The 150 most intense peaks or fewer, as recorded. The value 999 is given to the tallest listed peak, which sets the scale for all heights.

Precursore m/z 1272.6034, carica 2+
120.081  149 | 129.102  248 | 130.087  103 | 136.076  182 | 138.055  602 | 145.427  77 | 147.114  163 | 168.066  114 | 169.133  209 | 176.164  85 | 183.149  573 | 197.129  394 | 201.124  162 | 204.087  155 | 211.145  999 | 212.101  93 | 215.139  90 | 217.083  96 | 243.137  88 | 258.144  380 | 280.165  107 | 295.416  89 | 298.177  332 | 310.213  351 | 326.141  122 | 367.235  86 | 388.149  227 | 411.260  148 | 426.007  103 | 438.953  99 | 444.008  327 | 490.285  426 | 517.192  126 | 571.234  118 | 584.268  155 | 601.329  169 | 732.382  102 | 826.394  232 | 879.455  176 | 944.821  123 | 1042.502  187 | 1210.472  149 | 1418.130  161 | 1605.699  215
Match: LPVTGNDEITDMSEYFNQTIEK 90%
Molecular formula: C110H170N26O41S | Calculated monoisotopic mass: 2543.1737 Da | Matched intensity: 71% | Cleavages seen: 10 of 21 | Precursor neutral mass: 2543.192 Da
Assignments: {"120.081": "immonium F", "129.102": "y1-18", "130.087": "y1-17", "136.076": "immonium Y", "147.114": "y1", "169.133": "internal PV-28", "183.149": "a2", "197.129": "internal PV", "201.124": "internal VT", "211.145": "b2", "215.139": "internal IT", "217.083": "internal TD", "258.144": "y2-18", "280.165": "internal PVT-18", "298.177": "internal PVT", "310.213": "b3", "388.149": "internal TGND", "411.260": "b4", "490.285": "y4", "584.268": "internal PVTGND", "601.329": "y5-17", "732.382": "y6", "826.394": "b8", "879.455": "y7", "1042.502": "y8", "1605.699": "y13"}

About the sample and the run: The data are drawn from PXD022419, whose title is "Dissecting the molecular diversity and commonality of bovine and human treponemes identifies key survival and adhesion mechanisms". The sample: material: cell pellet. Proteins were digested with trypsin. Recorded on Q Exactive.